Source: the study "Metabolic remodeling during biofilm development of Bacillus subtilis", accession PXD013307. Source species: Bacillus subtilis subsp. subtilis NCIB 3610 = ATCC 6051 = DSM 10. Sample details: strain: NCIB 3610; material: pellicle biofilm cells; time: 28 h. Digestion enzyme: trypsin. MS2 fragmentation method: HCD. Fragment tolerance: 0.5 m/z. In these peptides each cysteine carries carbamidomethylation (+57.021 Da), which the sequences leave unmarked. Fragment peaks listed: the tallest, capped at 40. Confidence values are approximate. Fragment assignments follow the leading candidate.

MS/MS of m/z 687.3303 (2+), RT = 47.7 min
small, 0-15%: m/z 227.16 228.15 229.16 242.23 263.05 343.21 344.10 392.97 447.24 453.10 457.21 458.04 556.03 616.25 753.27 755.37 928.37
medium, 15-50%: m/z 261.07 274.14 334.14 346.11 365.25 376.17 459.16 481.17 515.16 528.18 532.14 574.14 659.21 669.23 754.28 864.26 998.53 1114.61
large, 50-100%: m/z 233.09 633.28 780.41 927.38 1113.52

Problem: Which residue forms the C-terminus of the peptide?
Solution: The residue is arginine (R).

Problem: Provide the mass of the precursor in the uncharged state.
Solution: A neutral mass of 1372.646 Da follows from (m/z − 1.00728) × 2.

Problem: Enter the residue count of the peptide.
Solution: 12 residues long.

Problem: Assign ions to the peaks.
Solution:
ion	m/z
a2	233.09
b2	261.07
y3	346.11
b3	376.17
b4	447.24
y4-H2O	457.21
y5-NH3	515.16
y5	532.14
y6-NH3	616.25
y6	633.28
y7	780.41
y8	927.38
y8 13C	928.37
y9	998.53
y10	1113.52
y10 13C	1114.61

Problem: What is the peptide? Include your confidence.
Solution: IFDAFFTGENGR (prob. 0.99)

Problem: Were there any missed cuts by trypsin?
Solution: Missed sites: 0.

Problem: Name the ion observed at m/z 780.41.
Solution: m/z 780.41 is labelled y7, which refers to the last 7 residues (FTGENGR), charge 1+.

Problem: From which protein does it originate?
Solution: Sensor histidine kinase YvcQ (yvcQ, O06979), residues 294 to 305.